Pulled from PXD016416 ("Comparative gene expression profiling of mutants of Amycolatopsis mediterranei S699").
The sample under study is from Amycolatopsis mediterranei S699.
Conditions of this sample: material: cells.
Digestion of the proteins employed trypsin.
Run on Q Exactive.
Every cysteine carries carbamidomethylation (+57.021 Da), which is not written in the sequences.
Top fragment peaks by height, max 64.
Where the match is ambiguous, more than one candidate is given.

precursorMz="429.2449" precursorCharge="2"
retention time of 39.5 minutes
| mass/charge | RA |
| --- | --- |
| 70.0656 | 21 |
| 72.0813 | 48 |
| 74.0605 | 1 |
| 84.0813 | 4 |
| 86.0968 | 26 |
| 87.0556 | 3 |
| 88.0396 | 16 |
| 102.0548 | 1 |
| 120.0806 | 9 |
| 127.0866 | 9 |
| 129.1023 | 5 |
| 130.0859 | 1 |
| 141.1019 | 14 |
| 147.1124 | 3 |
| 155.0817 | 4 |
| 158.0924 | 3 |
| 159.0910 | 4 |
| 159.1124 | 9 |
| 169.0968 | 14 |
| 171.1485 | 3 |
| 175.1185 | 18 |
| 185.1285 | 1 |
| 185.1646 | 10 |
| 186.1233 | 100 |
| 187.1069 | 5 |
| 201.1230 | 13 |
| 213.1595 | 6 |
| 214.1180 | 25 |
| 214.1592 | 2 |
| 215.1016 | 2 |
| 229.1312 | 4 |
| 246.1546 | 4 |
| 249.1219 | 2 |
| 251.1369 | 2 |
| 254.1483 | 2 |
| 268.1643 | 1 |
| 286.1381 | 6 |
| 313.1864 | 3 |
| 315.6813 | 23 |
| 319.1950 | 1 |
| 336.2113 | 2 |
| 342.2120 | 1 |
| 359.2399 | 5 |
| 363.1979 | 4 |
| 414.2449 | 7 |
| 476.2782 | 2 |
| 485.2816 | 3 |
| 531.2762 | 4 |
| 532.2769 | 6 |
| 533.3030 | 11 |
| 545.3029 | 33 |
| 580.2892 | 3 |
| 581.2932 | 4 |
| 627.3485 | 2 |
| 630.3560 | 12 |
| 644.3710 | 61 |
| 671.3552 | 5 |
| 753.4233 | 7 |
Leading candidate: NVVDAIAR
Chance of being right: 0.98
Modified residues: none | Formula: C36H64N12O12 | Precursor error: -1.7 ppm | Explained intensity: 61% | Backbone bonds with an ion: 5 of 7 | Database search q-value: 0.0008 | Organism: Amycolatopsis mediterranei | Precursor neutral mass: 856.475 Da | Order not fixed by the main ion series: N1-V2, D4-A5
Interpreted peaks:
186.1233 → a(2)
644.3710 → y(6)
72.0813 → Imm-V
545.3029 → y(5)
86.0968 → Imm-L/I
214.1180 → b(2)
175.1185 → y(1)
88.0396 → Imm-D
286.1381 → int(VDA)
187.1069 → int(VD-CO)
359.2399 → y(3)
229.1312 → y(2)-NH3
246.1546 → y(2)
313.1864 → b(3)
87.0556 → a(1)
158.0924 → y(1)-NH3
215.1016 → int(VD)
627.3485 → y(6)-NH3
185.1285 → int(AI)
342.2120 → y(3)-NH3